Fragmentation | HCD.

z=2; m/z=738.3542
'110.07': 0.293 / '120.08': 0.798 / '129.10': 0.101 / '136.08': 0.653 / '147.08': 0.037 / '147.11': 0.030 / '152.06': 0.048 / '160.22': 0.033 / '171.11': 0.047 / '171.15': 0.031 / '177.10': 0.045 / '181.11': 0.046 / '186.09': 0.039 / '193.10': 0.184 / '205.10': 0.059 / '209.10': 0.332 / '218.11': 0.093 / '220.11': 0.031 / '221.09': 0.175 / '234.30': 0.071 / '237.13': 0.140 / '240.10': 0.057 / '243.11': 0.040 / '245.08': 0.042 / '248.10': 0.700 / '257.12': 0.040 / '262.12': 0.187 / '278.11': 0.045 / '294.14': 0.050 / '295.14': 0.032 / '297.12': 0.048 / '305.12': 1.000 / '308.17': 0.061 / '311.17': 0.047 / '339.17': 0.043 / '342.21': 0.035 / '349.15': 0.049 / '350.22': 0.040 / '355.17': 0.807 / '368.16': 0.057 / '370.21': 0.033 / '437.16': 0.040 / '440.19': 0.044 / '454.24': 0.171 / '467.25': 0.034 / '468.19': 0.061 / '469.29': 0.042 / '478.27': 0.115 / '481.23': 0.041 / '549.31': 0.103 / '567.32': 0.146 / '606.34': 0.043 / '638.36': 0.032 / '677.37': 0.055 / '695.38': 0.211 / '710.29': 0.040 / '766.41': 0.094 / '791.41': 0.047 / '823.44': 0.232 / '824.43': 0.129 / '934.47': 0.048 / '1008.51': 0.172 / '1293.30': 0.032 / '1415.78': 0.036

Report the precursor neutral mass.
First m/z − 1.00728, then × 2: 1474.694 Da.

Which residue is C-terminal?
Glutamine, Q.

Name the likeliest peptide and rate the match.
#1 [Carbamyl]-GFGYGQGAGALVHAQ: 0.99

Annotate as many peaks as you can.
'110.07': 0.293 [imm H] / '120.08': 0.798 [imm F] / '129.10': 0.101 [unknown] / '136.08': 0.653 [imm Y] / '147.08': 0.037 [y1] / '147.11': 0.030 [unknown] / '152.06': 0.048 [unknown] / '160.22': 0.033 [unknown] / '171.11': 0.047 [unknown] / '171.15': 0.031 [unknown] / '177.10': 0.045 [FG-CO internal] / '181.11': 0.046 [HA-CO internal] / '186.09': 0.039 [GQ internal] / '193.10': 0.184 [GY-CO internal] / '205.10': 0.059 [FG internal] / '209.10': 0.332 [HA internal] / '218.11': 0.093 [y2] / '220.11': 0.031 [a2] / '221.09': 0.175 [GY internal] / '234.30': 0.071 [unknown] / '237.13': 0.140 [VH internal] / '240.10': 0.057 [unknown] / '243.11': 0.040 [GQG internal] / '245.08': 0.042 [unknown] / '248.10': 0.700 [b2] / '257.12': 0.040 [QGA internal] / '262.12': 0.187 [unknown] / '278.11': 0.045 [GYG internal] / '294.14': 0.050 [unknown] / '295.14': 0.032 [unknown] / '297.12': 0.048 [unknown] / '305.12': 1.000 [b3] / '308.17': 0.061 [VHA internal] / '311.17': 0.047 [unknown] / '339.17': 0.043 [unknown] / '342.21': 0.035 [unknown] / '349.15': 0.049 [YGQ internal] / '350.22': 0.040 [LVH internal] / '355.17': 0.807 [y3] / '368.16': 0.057 [FGY internal] / '370.21': 0.033 [unknown] / '437.16': 0.040 [unknown] / '440.19': 0.044 [unknown] / '454.24': 0.171 [y4] / '467.25': 0.034 [unknown] / '468.19': 0.061 [b4] / '469.29': 0.042 [unknown] / '478.27': 0.115 [unknown] / '481.23': 0.041 [unknown] / '549.31': 0.103 [unknown] / '567.32': 0.146 [y5] / '606.34': 0.043 [unknown] / '638.36': 0.032 [y6] / '677.37': 0.055 [unknown] / '695.38': 0.211 [y7] / '710.29': 0.040 [b7] / '766.41': 0.094 [y8] / '791.41': 0.047 [unknown] / '823.44': 0.232 [y9] / '824.43': 0.129 [unknown] / '934.47': 0.048 [y10-NH3] / '1008.51': 0.172 [unknown] / '1293.30': 0.032 [unknown] / '1415.78': 0.036 [unknown]

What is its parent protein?
Cysteine and glycine-rich protein 2 (CSRP2, Q16527), residues 179 to 193.

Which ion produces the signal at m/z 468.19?
m/z 468.19 represents b4, namely the first 4 residues (GFGY), charge 1+.

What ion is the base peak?
Assignment for m/z 305.12: b3, i.e. the first 3 residues (GFG), charge 1+.